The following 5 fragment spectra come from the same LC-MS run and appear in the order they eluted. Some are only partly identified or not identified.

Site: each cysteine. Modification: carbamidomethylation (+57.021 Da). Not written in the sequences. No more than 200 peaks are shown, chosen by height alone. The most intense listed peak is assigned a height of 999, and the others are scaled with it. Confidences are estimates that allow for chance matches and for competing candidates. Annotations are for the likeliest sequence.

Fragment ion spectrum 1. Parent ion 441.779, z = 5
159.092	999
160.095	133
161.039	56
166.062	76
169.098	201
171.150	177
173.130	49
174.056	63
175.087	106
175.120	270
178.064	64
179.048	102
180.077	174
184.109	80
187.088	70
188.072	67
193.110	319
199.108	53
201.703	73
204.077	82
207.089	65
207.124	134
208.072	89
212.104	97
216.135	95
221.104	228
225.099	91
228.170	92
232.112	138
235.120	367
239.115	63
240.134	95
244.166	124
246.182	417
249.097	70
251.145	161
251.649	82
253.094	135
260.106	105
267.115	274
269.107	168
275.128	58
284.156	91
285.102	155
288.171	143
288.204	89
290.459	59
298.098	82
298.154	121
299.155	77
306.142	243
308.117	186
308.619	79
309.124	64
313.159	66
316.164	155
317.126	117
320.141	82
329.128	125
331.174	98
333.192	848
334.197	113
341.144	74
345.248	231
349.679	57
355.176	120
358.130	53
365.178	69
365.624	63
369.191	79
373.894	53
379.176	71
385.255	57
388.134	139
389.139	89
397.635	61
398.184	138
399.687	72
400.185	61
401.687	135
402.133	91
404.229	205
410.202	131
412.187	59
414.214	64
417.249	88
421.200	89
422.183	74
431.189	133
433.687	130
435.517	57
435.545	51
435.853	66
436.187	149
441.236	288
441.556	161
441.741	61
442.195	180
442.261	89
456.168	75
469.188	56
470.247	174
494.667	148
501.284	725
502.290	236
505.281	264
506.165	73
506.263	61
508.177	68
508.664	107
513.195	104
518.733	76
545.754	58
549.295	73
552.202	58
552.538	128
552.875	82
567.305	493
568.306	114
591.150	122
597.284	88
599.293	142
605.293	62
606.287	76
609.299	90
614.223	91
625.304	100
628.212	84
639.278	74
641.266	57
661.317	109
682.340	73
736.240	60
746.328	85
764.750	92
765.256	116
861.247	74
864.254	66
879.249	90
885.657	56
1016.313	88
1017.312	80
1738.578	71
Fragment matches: 246.182 y2 | 345.248 y3 | 173.130 y3²⁺ | 505.281 y4 | 508.177 b7²⁺ | 614.223 b9²⁺ | 736.240 b11²⁺ | 764.750 b12²⁺ | 228.170 y2-H2O | 765.256 b12²⁺ 13C
Proposed peptide: CCCHPYHPN(+0.98)EDGTACVVK - 60%

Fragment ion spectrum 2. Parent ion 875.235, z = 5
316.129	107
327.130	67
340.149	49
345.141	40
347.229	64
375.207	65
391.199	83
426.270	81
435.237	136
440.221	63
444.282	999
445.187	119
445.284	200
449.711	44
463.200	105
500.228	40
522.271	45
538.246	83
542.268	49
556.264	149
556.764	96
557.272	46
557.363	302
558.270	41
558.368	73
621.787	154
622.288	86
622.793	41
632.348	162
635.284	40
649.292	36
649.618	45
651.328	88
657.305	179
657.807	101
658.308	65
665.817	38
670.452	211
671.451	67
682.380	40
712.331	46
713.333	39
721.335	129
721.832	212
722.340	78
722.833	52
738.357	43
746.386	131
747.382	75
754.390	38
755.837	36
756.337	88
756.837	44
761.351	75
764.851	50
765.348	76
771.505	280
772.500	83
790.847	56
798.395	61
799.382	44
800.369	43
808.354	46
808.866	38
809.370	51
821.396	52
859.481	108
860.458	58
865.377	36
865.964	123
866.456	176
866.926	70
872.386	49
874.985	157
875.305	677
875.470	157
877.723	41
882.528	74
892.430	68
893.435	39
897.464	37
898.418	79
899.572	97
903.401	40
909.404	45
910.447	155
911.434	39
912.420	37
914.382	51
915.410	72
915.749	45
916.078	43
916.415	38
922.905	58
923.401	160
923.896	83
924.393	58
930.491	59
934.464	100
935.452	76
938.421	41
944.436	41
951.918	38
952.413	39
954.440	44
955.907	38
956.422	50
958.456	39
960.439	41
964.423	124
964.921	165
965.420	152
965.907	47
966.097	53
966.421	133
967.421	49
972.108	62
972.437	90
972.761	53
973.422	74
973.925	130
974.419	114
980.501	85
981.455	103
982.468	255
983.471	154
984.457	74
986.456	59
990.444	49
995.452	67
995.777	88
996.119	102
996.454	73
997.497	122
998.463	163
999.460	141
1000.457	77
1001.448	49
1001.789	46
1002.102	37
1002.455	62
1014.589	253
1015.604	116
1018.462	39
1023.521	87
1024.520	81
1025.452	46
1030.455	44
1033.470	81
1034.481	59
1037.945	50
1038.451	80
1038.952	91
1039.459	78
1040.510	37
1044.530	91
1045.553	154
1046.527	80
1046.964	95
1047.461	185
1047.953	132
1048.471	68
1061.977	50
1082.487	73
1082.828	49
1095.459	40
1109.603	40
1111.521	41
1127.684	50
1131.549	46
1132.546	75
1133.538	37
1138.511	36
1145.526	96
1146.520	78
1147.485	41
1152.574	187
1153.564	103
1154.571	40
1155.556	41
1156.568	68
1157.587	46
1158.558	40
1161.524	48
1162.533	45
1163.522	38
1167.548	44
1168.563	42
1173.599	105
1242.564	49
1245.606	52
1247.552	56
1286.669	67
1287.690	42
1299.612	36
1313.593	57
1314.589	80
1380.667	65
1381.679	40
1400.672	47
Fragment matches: 347.229 y3 | 444.282 y4 | 557.363 y5 | 670.452 y6 | 771.505 y7 | 899.572 y8 | 1014.589 y9 | 1127.684 y10 | 1158.558 y32³⁺ | 435.237 b4 | 761.351 b7 | 898.418 b8 | 449.711 b8²⁺ | 997.497 b9 | 1111.521 b10 | 556.264 b10²⁺ | 1242.564 b11 | 621.787 b11²⁺ | 1313.593 b12 | 657.305 b12²⁺ | 721.335 b13²⁺ | 764.851 b14²⁺ | 808.354 b15²⁺ | 865.377 b16²⁺ | 922.905 b17²⁺ | 973.422 b18²⁺ | 649.292 b18³⁺ | 1046.964 b19²⁺ | 1001.448 b28³⁺ | 426.270 y4-H2O | 882.528 y8-NH3 | 712.331 b13-H2O²⁺ | 755.837 b14-H2O²⁺ | 756.337 b14-NH3²⁺ | 914.382 b17-NH3²⁺ | 964.423 b18-H2O²⁺ | 964.921 b18-NH3²⁺ | 1037.945 b19-H2O²⁺ | 1038.451 b19-NH3²⁺ | 327.130 internal PND | 345.141 internal DQT | 445.187 internal NMAQ | 538.246 internal PTAMH | 651.328 internal PTAMHI | 445.284 y4 13C | 556.764 b10²⁺ 13C | 558.368 y5 13C | 622.288 b11²⁺ 13C | 622.793 b11²⁺ 13C2 | 657.807 b12²⁺ 13C | 658.308 b12²⁺ 13C2 | 671.451 y6 13C | 721.832 b13²⁺ 13C | 722.340 b13²⁺ 13C2 | 756.837 b14-NH3²⁺ 13C | 765.348 b14²⁺ 13C | 923.401 b17²⁺ 13C | 923.896 b17²⁺ 13C2 | 924.393 b17²⁺ 13C3 | 965.420 b18-NH3²⁺ 13C | 973.925 b18²⁺ 13C | 974.419 b18²⁺ 13C2 | 1001.789 b28³⁺ 13C | 1038.952 b19-NH3²⁺ 13C | 1039.459 b19-NH3²⁺ 13C2 | 1047.461 b19²⁺ 13C | 1314.589 b12 13C
Proposed peptide: TPVHPNDHVNMAQSSNDTFPTAMHISTAIEIDQTLLPSLK via the M+1 peak - 90% or TPVHPNDHVNMAQSSN(+0.98)DTFPTAMHISTAIEIDQTLLPSLK - 10%
Modifications: none
Molecular formula: C189H300N52O63S2
Explained intensity: 43%

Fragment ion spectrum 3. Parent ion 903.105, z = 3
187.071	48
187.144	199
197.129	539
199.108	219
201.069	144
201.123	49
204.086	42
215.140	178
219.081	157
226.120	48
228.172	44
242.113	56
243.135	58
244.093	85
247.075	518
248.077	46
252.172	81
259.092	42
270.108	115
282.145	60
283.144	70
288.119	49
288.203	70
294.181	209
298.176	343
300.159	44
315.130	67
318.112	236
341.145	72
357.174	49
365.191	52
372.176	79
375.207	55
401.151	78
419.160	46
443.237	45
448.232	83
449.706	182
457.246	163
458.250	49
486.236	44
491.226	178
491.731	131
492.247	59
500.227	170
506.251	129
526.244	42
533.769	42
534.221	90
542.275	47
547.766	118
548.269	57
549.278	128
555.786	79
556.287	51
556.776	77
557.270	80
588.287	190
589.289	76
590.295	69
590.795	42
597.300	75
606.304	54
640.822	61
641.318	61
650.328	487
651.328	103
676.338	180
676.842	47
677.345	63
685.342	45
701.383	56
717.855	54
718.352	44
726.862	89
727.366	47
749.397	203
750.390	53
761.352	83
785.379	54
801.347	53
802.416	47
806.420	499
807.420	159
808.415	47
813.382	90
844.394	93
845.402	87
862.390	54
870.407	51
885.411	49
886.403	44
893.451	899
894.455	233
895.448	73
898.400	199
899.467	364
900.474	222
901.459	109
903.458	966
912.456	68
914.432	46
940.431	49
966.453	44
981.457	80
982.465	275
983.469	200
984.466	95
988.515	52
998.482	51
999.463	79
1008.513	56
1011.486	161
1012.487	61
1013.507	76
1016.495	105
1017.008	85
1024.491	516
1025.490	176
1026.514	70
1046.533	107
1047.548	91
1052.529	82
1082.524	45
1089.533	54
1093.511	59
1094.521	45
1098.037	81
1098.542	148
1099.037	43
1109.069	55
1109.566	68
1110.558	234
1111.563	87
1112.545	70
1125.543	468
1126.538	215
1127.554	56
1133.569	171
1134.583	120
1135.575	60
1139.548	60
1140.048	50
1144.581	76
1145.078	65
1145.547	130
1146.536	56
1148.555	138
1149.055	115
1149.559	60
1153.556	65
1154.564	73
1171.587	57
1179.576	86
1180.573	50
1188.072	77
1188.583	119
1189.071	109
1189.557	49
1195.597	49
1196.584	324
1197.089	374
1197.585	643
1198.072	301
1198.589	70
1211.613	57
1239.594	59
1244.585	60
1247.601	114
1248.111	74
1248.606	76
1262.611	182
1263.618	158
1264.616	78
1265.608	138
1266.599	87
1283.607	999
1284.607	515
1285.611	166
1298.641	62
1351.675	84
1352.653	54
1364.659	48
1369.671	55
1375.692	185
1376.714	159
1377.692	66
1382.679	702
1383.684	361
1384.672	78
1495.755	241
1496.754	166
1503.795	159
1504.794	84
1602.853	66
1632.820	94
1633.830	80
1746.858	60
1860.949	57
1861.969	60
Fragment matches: 294.181 y2 | 457.246 y3 | 588.287 y4 | 802.416 y6 | 899.467 y7 | 1046.533 y8 | 1133.569 y9 | 1262.611 y10 | 1375.692 y11 | 1503.795 y12 | 1602.853 y13 | 1860.949 y15 | 1109.069 y18²⁺ | 1144.581 y19²⁺ | 247.075 b2 | 318.112 b3 | 419.160 b4 | 1125.543 b20²⁺ | 401.151 b4-H2O | 219.081 a2 | 270.108 internal DAT-H2O | 288.119 internal DAT | 315.130 internal ANE | 372.176 internal ELE | 248.077 b2 13C | 458.250 y3 13C | 589.289 y4 13C | 900.474 y7 13C | 1109.566 y18²⁺ 13C | 1145.078 y19²⁺ 13C | 1263.618 y10 13C | 1264.616 y10 13C2 | 1504.794 y12 13C
Proposed peptide: MDATANELEEVKIQ(+0.98)SFPTIMYFK via the M+1 peak - 90%
Modifications: deamidation on Q14
Molecular formula: C122H188N26O39S2
Explained intensity: 18%

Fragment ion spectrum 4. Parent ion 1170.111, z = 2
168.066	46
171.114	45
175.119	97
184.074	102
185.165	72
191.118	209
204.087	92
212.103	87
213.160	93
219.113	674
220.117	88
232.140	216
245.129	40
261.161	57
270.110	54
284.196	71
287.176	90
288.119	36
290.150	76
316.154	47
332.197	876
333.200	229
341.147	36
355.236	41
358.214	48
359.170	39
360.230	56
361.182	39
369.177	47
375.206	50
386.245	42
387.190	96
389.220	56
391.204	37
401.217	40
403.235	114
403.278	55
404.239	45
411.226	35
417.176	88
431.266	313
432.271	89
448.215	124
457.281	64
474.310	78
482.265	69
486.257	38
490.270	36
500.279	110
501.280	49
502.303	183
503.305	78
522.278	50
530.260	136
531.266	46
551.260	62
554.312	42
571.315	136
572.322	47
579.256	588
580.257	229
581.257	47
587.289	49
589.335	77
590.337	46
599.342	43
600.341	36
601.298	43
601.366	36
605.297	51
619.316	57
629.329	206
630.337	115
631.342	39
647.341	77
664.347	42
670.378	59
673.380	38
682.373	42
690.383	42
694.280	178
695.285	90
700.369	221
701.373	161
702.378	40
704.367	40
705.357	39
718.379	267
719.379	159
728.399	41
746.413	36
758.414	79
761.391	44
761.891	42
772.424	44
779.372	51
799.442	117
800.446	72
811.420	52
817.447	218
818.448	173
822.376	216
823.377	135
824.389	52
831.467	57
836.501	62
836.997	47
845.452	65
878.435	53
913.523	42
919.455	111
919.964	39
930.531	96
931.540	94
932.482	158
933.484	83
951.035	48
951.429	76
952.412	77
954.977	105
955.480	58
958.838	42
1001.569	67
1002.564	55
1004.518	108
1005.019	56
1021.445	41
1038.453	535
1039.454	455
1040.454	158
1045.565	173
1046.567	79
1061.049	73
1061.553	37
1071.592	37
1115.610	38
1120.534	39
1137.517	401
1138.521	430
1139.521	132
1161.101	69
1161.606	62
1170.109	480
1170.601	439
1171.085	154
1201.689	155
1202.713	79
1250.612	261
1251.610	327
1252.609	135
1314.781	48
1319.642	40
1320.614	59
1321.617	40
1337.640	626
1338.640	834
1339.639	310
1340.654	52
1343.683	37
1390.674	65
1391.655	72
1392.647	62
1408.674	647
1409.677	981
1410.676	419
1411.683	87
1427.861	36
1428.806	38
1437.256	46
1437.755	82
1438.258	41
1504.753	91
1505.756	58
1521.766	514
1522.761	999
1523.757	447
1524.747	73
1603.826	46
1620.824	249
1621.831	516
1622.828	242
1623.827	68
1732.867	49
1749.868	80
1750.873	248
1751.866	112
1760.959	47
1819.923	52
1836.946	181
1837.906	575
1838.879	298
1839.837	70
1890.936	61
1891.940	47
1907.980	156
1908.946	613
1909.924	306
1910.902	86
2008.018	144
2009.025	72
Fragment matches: 175.119 y1 | 232.140 y2 | 361.182 y3 | 448.215 y4 | 579.256 y5 | 694.280 y6 | 822.376 y7 | 951.429 y8 | 1038.453 y9 | 1137.517 y10 | 1250.612 y11 | 1337.640 y12 | 1408.674 y13 | 1521.766 y14 | 761.391 y14²⁺ | 1620.824 y15 | 1749.868 y16 | 219.113 b2 | 332.197 b3 | 431.266 b4 | 502.303 b5 | 589.335 b6 | 718.379 b7 | 817.447 b8 | 930.531 b9 | 1001.569 b10 | 1201.689 b12 | 1320.614 y12-NH3 | 1390.674 y13-H2O | 1391.655 y13-NH3 | 700.369 b7-H2O | 799.442 b8-H2O | 191.118 a2 | 474.310 a5 | 690.383 a7 | 171.114 internal VA | 185.165 internal LV-CO | 213.160 internal LV | 261.161 internal FL | 270.110 internal ASE-H2O | 284.196 internal LVA | 288.119 internal ASE | 360.230 internal FLV | 387.190 internal VASE | 220.117 b2 13C | 333.200 b3 13C | 432.271 b4 13C | 503.305 b5 13C | 580.257 y5 13C | 581.257 y5 13C2 | 590.337 b6 13C | 695.285 y6 13C | 701.373 b7-H2O 13C | 702.378 b7-H2O 13C2 | 719.379 b7 13C | 761.891 y14²⁺ 13C | 800.446 b8-H2O 13C | 818.448 b8 13C | 823.377 y7 13C | 931.540 b9 13C | 1002.564 b10 13C | 1039.454 y9 13C | 1040.454 y9 13C2 | 1138.521 y10 13C | 1139.521 y10 13C2 | 1251.610 y11 13C | 1252.609 y11 13C2 | 1321.617 y12-NH3 13C | 1338.640 y12 13C | 1339.639 y12 13C2 | 1392.647 y13-NH3 13C | 1409.677 y13 13C | 1410.676 y13 13C2 | 1411.683 y13 13C3 | 1522.761 y14 13C | 1523.757 y14 13C2 | 1621.831 y15 13C | 1622.828 y15 13C2 | 1623.827 y15 13C3 | 1750.873 y16 13C | 1751.866 y16 13C2
Proposed peptide: AFLVASEVLASLVSEKDMSEGR via the M+1 peak - 99%
Modifications: none
Molecular formula: C101H168N26O35S
Explained intensity: 64%

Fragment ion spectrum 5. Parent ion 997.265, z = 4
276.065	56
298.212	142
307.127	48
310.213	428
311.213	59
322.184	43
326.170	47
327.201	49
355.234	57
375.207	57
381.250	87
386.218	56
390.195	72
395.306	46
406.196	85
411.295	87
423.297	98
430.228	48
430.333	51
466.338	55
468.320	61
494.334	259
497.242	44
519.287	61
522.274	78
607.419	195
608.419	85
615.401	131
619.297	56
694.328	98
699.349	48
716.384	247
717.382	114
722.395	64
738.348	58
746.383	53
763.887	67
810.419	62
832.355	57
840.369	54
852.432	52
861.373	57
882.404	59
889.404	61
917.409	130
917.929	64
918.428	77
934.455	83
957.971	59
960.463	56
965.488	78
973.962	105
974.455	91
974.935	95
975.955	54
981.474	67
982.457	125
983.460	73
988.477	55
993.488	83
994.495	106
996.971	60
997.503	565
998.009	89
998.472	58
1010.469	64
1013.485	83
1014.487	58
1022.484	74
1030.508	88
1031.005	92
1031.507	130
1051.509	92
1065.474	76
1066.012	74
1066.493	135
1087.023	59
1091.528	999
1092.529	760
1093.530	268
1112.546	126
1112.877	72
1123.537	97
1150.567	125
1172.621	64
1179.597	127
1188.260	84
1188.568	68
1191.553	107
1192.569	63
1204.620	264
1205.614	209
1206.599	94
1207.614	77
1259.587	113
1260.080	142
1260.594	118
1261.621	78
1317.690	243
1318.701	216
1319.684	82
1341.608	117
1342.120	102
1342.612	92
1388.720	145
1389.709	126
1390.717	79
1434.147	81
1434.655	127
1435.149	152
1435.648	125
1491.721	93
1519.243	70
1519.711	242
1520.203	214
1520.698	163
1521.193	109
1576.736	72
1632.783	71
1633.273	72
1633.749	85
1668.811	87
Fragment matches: 716.384 y5 | 1091.528 y8 | 1204.620 y9 | 1317.690 y10 | 1388.720 y11 | 1191.553 y19²⁺ | 1341.608 y21²⁺ | 1519.711 y24²⁺ | 1013.485 y24³⁺ | 1632.783 y26²⁺ | 1112.546 y27³⁺ | 965.488 b25³⁺ | 699.349 y5-NH3 | 1051.509 y17-H2O²⁺ | 298.212 internal ILA | 310.213 internal IPV | 355.234 internal ALIG | 411.295 internal ILAL | 423.297 internal IPVI | 494.334 internal PVILA | 607.419 internal PVILAL | 311.213 internal IPV 13C | 608.419 internal PVILAL 13C | 717.382 y5 13C | 1092.529 y8 13C | 1093.530 y8 13C2 | 1112.877 y27³⁺ 13C | 1205.614 y9 13C | 1318.701 y10 13C | 1342.120 y21²⁺ 13C | 1342.612 y21²⁺ 13C2 | 1520.203 y24²⁺ 13C | 1520.698 y24²⁺ 13C2 | 1521.193 y24²⁺ 13C3 | 1633.273 y26²⁺ 13C
Proposed peptide: NIPVILALIGIWYHN(+0.98)FFGCETHALLPYDQYLHR via the M+1 peak - 75% or N(+0.98)IPVILALIGIWYHNFFGCETHALLPYDQYLHR via the M+1 peak - 10%

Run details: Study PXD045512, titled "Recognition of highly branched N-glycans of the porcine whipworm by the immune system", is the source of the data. The sample derives from Trichuris suis. The protein sample was treated with trypsin for digestion. Instrument | Q Exactive.